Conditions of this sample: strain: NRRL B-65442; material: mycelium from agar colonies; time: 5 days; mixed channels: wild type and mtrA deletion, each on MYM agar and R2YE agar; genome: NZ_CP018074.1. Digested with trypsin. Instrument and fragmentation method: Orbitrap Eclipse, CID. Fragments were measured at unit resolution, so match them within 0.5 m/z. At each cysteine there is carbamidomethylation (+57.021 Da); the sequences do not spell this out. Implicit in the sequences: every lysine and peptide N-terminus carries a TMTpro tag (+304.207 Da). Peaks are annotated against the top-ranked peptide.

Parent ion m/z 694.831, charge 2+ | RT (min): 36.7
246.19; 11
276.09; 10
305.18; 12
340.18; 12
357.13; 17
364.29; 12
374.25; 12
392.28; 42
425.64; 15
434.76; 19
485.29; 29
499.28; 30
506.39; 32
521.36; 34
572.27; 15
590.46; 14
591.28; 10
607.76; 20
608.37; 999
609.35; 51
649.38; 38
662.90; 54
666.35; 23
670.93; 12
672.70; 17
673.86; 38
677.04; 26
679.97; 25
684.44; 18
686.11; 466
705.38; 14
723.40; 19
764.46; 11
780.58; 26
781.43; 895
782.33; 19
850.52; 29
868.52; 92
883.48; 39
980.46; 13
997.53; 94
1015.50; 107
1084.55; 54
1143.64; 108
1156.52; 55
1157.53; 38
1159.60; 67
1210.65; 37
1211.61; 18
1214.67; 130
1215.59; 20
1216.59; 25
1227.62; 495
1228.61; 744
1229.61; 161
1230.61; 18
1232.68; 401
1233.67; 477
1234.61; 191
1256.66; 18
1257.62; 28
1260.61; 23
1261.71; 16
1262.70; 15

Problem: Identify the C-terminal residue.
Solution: R, arginine.

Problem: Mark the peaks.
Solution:
| m/z | ion |
|---|---|
| 608.37 | y(5) |
| 781.43 | b(4) |
| 686.11 | prec-H2O 2+ |
| 1214.67 | b(8) |
| 1143.64 | b(7) |
| 1015.50 | b(6) |
| 997.53 | y(8) |
| 868.52 | b(5) |
| 609.35 | y(5) 13C |
| 392.28 | b(1) |
| 883.48 | y(7) |
| 649.38 | b(3)-NH3 |
| 521.36 | y(4) |
| 506.39 | b(2) |
| 499.28 | y(8) 2+ |
| 850.52 | b(5)-H2O |
| 666.35 | b(3) |
| 1215.59 | b(8) 13C |
| 782.33 | b(4) 13C |

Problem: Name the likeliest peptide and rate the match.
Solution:
1) SNCDSFQAR	0.99

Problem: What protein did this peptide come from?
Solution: Serine--tRNA ligase (serS, A0A5P2AU03), residues 353 to 361.